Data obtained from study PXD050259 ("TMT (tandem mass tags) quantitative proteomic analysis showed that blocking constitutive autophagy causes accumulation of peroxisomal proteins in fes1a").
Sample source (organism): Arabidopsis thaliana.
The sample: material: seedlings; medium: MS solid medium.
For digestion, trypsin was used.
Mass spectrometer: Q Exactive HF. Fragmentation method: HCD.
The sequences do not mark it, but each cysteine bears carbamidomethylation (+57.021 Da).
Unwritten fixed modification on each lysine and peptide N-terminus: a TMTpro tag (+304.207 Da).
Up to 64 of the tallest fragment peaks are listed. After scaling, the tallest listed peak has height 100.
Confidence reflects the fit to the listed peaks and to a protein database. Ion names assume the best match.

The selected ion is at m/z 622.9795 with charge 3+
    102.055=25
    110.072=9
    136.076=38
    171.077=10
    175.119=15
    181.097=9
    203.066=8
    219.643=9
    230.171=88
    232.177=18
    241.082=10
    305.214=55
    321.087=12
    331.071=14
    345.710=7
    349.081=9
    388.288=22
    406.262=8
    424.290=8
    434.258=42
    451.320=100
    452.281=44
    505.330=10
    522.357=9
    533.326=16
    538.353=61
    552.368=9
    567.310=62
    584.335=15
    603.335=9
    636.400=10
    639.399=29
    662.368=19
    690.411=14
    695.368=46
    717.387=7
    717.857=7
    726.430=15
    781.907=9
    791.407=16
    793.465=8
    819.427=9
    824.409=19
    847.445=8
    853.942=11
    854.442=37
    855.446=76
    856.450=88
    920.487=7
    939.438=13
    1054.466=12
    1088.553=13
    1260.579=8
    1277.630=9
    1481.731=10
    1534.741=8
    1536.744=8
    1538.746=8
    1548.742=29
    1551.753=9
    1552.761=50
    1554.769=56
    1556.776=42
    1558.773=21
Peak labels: 451.320 y1, 567.310 b2, 538.353 y2, 305.214 intact tag, 695.368 b3, 452.281 b1, 639.399 y3, 102.055 imm. E, 824.409 b4, 726.430 y4, 939.438 b5, 1054.466 b6, 424.290 a1
Possible sequences: {"FDQEDDSSTSK": 0.99}
Formula: C66[13C]14H125N15[15N]4O31
Mass error: +1.4 ppm
Explained intensity: 33%
Bond coverage: 10 of 10
Neutral mass: 1865.917 Da